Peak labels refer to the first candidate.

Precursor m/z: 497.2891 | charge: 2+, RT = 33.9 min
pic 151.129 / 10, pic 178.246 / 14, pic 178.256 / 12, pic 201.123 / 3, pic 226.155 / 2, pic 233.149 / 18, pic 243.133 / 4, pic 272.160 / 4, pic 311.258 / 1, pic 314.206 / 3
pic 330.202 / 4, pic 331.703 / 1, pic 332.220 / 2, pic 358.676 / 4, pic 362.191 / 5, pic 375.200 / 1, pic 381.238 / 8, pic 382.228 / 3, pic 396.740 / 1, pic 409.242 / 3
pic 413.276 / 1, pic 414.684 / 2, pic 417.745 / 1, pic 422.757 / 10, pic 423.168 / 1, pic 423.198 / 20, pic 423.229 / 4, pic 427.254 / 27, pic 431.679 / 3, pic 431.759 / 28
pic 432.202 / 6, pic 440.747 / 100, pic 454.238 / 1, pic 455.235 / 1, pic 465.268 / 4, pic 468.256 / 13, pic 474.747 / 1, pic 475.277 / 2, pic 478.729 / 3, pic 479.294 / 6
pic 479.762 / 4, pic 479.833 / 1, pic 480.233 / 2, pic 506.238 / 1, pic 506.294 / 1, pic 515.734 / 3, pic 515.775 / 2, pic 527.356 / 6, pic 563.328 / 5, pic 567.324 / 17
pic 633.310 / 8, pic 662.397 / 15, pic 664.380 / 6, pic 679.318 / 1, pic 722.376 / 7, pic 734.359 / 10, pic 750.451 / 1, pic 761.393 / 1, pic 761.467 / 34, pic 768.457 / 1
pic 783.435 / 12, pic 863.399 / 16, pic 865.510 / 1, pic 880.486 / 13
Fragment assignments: y_2 = 233.149, y_3 = 330.202, y_4-H2O = 409.242, int(NNPP) = 423.198, b_8-NH3++ = 423.229, y_4 = 427.254, y_8++ = 440.747, int(PKNN) = 454.238, b_5 = 567.324, b_6 = 664.380, y_7 = 783.435, y_8 = 880.486
Peptide candidates: {"IPKNNPPTL": "moderate", "LPKNNPPTI": "very low"}
Neutral mass: 992.564 Da
Probable second peptide in the scan: KPTHVVVTL, 2+, precursor 497.31. Ions: b_2 = 226.155, y_3 = 332.220, b_5 = 563.328, b_6 = 662.397, b_7 = 761.467, y_7 = 768.457, y_8 = 865.510

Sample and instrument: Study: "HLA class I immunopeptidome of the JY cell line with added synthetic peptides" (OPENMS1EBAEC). Taxonomy: Homo sapiens. Experimental condition: strain: JY cell line. Data were acquired on peptides that had not been treated with a protease. Tandem mass spectra were obtained by CID.